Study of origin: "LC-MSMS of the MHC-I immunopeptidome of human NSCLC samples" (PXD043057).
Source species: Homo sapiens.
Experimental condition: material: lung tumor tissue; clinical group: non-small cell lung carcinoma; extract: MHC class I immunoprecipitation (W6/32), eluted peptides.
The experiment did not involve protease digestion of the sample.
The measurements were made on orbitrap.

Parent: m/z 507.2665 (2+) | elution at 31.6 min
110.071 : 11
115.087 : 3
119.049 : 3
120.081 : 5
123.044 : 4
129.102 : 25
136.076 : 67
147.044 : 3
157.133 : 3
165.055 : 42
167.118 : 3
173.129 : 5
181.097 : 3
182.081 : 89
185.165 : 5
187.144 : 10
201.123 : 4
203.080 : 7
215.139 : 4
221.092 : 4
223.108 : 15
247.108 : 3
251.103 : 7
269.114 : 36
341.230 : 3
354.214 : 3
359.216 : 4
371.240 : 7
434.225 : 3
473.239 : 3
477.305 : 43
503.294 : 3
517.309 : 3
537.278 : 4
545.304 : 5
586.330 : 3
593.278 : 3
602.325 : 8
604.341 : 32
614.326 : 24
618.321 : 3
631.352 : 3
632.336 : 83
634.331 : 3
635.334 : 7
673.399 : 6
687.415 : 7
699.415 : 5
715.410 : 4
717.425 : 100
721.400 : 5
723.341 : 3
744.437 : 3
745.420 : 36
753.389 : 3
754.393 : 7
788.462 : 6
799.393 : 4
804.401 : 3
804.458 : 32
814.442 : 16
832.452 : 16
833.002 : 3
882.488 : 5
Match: TIRSSSISY
Reliability: 99%
Formula: C43H72N12O16
Explained intensity: 67%
Bond coverage: 6 of 8
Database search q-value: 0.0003
Protein match: E3 ubiquitin-protein ligase RNF19A (RNF19A, Q9NV58)
Protein's organism: Homo sapiens
Precursor neutral mass: 1012.518 Da
Interpreted peaks: 717.425 a7, 182.081 y1, 632.336 b6, 136.076 immonium Y, 269.114 y2, 745.420 b7, 804.458 a8, 604.341 a6, 614.326 b6-H2O, 814.442 b8-H2O, 832.452 b8, 187.144 a2, 371.240 b3, 251.103 y2-H2O, 173.129 internal SI-CO, 545.304 b5, 799.393 y7, 201.123 internal SI, 215.139 b2, 517.309 a5, 354.214 b3-NH3